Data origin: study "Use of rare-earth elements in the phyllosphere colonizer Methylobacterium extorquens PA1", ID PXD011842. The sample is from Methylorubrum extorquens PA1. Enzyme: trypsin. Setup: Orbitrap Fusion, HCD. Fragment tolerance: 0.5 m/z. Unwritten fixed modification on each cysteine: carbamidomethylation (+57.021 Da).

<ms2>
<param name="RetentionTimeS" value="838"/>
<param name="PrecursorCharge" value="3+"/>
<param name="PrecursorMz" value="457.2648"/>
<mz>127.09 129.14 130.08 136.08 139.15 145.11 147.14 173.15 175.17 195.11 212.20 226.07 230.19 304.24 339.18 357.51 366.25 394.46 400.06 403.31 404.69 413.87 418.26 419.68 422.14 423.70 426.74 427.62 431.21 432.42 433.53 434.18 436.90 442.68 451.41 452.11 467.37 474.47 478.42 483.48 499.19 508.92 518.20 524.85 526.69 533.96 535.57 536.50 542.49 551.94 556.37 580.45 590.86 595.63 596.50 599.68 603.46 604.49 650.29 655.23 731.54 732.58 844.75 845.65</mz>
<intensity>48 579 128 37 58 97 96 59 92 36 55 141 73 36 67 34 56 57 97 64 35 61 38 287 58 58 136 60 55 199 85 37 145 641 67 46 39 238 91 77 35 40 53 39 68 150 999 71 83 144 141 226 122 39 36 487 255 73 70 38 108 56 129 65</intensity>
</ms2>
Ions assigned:
* 175.17 = y(1) +R
* 304.24 = y(2) +E
* 403.31 = y(3) +V
* 474.47 = y(4) +A
* 603.46 = y(5) +E
* 731.54 = y(6) +K
* 844.75 = y(7) +I
* 535.57 = y(9)²⁺ +PQ
* 599.68 = y(10)²⁺ +K
* 173.15 = b(2) +AT
* 533.96 = b(10)²⁺
* 145.11 = a(2)
* 604.49 = y(5) M+1
* 732.58 = y(6) M+1
* 845.65 = y(7) M+1
Peptide call: ATKPQIKEAVER [0.99]
Modified residues: none; Chemical formula: C59H104N18O19; Monoisotopic mass: 1368.7725 Da; Matched intensity: 37%; Bonds covered: 9 of 11; Taxon: Methylorubrum extorquens; Neutral mass: 1368.773 Da